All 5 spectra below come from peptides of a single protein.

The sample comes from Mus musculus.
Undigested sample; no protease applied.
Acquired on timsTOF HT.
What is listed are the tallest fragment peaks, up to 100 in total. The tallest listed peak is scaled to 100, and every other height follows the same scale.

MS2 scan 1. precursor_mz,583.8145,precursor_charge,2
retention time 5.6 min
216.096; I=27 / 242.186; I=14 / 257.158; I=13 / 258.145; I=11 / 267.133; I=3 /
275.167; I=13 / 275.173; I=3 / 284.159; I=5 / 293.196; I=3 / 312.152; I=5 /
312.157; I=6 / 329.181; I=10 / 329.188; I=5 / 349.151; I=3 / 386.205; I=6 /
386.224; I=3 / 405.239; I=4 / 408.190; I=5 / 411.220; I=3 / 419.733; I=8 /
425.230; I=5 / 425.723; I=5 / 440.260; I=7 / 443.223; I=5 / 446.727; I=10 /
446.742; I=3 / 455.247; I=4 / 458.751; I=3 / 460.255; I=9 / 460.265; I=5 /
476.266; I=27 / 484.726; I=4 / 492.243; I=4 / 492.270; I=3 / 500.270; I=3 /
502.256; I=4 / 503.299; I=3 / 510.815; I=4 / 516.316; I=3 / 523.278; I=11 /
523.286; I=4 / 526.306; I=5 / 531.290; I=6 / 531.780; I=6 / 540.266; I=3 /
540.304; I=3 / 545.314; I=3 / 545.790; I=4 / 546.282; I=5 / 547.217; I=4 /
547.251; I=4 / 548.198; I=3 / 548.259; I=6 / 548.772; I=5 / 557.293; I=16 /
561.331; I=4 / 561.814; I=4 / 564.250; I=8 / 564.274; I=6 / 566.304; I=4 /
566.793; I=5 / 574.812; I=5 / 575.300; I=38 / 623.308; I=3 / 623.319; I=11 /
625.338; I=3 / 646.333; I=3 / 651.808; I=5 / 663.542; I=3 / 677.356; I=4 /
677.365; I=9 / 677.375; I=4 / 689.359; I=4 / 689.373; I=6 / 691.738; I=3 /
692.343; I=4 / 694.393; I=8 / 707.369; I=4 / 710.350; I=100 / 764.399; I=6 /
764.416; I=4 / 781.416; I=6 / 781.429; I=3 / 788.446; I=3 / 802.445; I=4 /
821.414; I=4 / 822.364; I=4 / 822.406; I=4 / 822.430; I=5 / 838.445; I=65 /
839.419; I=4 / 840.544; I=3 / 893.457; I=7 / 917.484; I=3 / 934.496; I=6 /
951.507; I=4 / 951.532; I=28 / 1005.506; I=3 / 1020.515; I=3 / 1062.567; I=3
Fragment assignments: 275.173: y2 | 460.255: y4 | 623.319: y5 | 312.157: y5++ | 710.350: y6 | 838.445: y7 | 951.532: y8 | 476.266: y8++ | 540.304: y9++ | 216.096: b2 | 329.181: b3 | 707.369: b6 | 764.399: b7 | 446.727: b8++ | 1020.515: b9 | 258.145: y2-NH3 | 386.205: y3-NH3 | 443.223: y4-NH3 | 692.343: y6-H2O | 821.414: y7-NH3 | 934.496: y8-NH3 | 1062.567: y9-NH3 | 531.290: y9-H2O++ | 531.780: y9-NH3++ | 526.306: b5-H2O | 689.359: b6-H2O | 502.256: b9-NH3++ | 574.812: p-H2O++ | 575.300: p-NH3++ | 242.186: internal LK | 349.151: internal YGQ
Call: SQLKSYGQQK, probability 99%

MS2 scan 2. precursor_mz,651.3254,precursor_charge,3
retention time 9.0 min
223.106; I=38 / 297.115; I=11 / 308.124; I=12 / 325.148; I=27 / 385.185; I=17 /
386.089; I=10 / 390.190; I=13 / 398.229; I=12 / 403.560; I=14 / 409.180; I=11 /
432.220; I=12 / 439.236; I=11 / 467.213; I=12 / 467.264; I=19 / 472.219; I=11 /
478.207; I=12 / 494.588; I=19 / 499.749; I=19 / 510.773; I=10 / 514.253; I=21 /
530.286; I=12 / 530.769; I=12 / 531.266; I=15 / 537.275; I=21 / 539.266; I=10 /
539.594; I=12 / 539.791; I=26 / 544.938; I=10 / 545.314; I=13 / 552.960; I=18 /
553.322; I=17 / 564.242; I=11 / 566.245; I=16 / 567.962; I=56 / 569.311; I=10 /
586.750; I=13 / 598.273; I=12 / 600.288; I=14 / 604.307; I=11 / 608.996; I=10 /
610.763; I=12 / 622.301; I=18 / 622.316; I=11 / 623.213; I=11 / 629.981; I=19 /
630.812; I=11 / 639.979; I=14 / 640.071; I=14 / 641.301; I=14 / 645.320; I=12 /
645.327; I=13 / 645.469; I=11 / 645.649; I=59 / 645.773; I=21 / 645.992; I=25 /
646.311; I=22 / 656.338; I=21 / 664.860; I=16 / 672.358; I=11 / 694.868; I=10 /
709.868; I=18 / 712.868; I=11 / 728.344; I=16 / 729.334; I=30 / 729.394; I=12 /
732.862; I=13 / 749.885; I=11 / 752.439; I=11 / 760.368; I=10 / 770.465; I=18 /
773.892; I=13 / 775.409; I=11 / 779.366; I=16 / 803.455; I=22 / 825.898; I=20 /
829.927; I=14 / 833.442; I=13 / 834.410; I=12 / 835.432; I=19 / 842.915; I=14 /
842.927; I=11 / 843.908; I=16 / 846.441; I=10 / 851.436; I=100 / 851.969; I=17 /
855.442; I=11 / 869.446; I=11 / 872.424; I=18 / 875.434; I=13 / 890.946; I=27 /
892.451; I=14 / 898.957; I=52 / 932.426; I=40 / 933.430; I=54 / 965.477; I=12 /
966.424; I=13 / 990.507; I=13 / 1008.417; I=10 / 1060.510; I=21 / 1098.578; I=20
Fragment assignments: 385.185: y3 | 641.301: y5 | 728.344: y6 | 932.426: y8 | 1060.510: y9 | 530.769: y9++ | 630.812: y11++ | 694.868: y12++ | 851.436: y15++ | 567.962: y15+++ | 622.316: y16+++ | 308.124: b3 | 564.242: b5 | 779.366: b7 | 390.190: b7++ | 892.451: b8 | 510.773: b9++ | 656.338: b12++ | 898.957: b16++ | 622.301: y11-NH3++ | 749.885: y13-H2O++ | 842.927: y15-NH3++ | 875.434: b8-NH3 | 530.286: b10-H2O++ | 604.307: b11-NH3++ | 223.106: a2 | 645.320: p-H2O+++ | 645.649: p-NH3+++ | 531.266: y9++ isotope
Call: SYGQQKSLKGFSQQTQH, probability 99%

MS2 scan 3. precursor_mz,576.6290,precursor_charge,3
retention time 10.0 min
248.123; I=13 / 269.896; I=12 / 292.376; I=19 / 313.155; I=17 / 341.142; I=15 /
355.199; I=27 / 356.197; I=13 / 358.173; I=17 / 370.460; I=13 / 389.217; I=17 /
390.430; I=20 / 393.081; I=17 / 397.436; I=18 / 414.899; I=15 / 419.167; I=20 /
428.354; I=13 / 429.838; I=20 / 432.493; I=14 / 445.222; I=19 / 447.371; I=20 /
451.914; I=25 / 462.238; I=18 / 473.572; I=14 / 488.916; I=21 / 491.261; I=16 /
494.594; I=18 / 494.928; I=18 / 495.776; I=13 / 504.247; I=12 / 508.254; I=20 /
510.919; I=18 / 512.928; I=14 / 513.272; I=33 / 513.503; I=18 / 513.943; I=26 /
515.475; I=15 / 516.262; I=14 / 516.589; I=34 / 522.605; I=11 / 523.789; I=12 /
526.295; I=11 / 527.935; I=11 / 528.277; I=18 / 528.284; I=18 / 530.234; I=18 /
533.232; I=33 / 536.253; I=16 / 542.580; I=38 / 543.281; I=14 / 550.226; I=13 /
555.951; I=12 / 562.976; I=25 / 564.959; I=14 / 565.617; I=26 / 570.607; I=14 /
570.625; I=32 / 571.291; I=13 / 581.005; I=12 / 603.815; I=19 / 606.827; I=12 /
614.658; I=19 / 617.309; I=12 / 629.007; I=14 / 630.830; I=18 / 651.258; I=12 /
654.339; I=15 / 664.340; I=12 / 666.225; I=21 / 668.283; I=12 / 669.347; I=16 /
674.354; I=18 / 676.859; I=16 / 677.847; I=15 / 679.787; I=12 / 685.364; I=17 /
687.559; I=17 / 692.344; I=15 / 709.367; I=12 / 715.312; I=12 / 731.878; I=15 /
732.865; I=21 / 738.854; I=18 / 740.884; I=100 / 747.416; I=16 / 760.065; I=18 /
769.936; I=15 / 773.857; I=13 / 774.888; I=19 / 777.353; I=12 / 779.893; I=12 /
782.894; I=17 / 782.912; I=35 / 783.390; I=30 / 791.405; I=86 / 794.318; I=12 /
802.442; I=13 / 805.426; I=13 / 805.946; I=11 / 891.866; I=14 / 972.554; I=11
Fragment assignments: 248.123: y2 | 504.247: y4 | 462.238: y8++ | 782.912: y14++ | 692.344: b6 | 805.426: b7 | 495.776: b9++ | 676.859: b12++ | 740.884: b13++ | 791.405: b14++ | 358.173: y3-H2O | 777.353: y7-H2O | 603.815: b11-H2O++ | 731.878: b13-H2O++ | 782.894: b14-NH3++ | 570.625: p-H2O+++ | 783.390: b14-NH3++ isotope
Call: YGQQKSLKGFSQQTQ, probability 99%

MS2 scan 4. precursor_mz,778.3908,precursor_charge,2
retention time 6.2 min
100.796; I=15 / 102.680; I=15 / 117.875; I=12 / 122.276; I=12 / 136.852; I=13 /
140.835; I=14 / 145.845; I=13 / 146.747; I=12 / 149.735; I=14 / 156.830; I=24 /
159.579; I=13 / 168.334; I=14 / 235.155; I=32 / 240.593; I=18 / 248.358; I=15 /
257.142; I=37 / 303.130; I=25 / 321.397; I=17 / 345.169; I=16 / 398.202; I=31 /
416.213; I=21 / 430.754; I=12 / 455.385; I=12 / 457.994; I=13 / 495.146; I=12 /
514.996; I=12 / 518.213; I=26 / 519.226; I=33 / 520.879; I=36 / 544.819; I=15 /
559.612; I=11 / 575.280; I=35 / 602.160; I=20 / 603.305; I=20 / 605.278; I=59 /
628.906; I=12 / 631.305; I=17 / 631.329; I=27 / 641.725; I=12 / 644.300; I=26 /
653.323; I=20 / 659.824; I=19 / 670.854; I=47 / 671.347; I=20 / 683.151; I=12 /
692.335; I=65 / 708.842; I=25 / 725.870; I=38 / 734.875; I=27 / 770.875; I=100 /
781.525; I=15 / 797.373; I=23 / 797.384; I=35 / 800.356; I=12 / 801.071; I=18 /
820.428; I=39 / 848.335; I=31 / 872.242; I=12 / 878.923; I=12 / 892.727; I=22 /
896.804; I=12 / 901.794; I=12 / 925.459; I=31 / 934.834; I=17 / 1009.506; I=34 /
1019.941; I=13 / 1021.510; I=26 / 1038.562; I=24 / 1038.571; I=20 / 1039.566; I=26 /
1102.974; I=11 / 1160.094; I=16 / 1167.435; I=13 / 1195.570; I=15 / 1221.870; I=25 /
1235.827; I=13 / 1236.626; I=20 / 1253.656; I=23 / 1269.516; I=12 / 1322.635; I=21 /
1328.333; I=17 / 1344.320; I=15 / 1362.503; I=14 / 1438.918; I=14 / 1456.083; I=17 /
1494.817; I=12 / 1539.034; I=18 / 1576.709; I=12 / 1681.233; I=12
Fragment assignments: 797.384: y7 | 925.459: y8 | 1038.562: y9 | 1253.656: y11 | 670.854: y12++ | 734.875: y13++ | 303.130: b3 | 518.213: b5 | 631.305: b6 | 1009.506: b9 | 1322.635: b12 | 725.870: b13++ | 692.335: y6-H2O | 1236.626: y11-NH3 | 416.213: internal SSQL | 1039.566: y9 isotope
Call: SQSSQLKSYGQQKS, probability 99%

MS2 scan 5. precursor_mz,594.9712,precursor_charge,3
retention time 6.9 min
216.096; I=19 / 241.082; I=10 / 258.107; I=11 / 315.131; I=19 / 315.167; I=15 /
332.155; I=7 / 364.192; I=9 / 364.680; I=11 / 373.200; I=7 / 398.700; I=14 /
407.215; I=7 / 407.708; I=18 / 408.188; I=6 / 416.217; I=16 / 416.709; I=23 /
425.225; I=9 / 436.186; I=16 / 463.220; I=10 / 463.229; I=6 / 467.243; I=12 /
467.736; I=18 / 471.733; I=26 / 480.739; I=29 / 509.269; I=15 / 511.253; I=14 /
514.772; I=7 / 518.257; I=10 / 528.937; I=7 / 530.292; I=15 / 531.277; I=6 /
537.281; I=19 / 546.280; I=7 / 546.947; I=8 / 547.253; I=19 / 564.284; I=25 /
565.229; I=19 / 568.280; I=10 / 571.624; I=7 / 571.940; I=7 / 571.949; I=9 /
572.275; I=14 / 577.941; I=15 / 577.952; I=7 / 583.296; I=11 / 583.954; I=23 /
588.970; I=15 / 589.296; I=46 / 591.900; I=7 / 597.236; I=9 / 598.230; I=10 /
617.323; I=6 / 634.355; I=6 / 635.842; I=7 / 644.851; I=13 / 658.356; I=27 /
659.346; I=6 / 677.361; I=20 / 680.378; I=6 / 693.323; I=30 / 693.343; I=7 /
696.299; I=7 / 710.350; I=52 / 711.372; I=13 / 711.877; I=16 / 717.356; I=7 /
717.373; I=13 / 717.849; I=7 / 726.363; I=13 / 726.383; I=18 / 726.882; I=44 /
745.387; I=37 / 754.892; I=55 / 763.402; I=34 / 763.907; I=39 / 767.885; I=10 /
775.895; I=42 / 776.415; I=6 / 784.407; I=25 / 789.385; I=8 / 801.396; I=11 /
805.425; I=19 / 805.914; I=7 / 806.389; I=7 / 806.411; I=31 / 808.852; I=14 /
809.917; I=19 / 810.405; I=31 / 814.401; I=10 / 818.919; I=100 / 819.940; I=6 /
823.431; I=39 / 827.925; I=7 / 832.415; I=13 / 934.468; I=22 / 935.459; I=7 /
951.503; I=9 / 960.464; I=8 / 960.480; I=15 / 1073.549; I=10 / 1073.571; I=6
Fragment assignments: 332.155: y3 | 710.350: y6 | 823.431: y7 | 951.503: y8 | 784.407: y14++ | 216.096: b2 | 315.167: b3 | 530.292: b5 | 658.356: b6 | 745.387: b7 | 373.200: b7++ | 832.415: b8 | 416.709: b8++ | 960.480: b9 | 480.739: b9++ | 1073.549: b10 | 537.281: b10++ | 644.851: b12++ | 726.383: b13++ | 754.892: b14++ | 818.919: b15++ | 258.107: y2-NH3 | 315.131: y3-NH3 | 565.229: y5-NH3 | 693.323: y6-NH3 | 805.425: y7-H2O | 806.411: y7-NH3 | 934.468: y8-NH3 | 467.243: y8-H2O++ | 467.736: y8-NH3++ | 511.253: y9-NH3++ | 726.363: y13-NH3++ | 775.895: y14-NH3++ | 364.192: b7-H2O++ | 364.680: b7-NH3++ | 814.401: b8-H2O | 407.708: b8-H2O++ | 471.733: b9-H2O++ | 635.842: b12-H2O++ | 717.373: b13-H2O++ | 809.917: b15-H2O++ | 810.405: b15-NH3++ | 588.970: p-H2O+++ | 589.296: p-NH3+++ | 416.217: internal SSQL | 436.186: internal SYGQ
Call: SQVKSQSSQLKSYGQQ, probability 99%

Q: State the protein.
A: Svs2 protein (Semg1, Q3B802).

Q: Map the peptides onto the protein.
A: SQVKSQSSQLKSYGQQ (255-270), SQSSQLKSYGQQKS (259-272), SQLKSYGQQK (262-271), SYGQQKSLKGFSQQTQH (266-282), YGQQKSLKGFSQQTQ (267-281).

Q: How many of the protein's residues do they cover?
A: The peptides include 28 of the 409 residues of the protein (7%).